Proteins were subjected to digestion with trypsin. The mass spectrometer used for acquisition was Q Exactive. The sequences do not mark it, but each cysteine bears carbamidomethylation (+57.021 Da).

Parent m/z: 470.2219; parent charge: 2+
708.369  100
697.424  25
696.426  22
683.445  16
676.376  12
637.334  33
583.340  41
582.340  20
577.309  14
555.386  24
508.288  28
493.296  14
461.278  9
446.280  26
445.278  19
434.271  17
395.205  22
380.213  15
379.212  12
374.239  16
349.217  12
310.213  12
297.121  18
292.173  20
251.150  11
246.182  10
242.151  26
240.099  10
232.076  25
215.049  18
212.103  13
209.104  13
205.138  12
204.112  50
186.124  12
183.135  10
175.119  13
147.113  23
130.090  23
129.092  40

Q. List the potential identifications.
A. ACAELGYR
How sure: very strong

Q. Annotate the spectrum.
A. y1 at 175.119, b2 at 232.076, y3 at 395.205, y4 at 508.288, y5 at 637.334, y6 at 708.369

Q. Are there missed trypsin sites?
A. No missed sites.

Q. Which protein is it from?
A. Biotin carboxylase (accC, Q57DK3), residues 262 to 269.

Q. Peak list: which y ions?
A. y1, y3, y4, y5 and y6.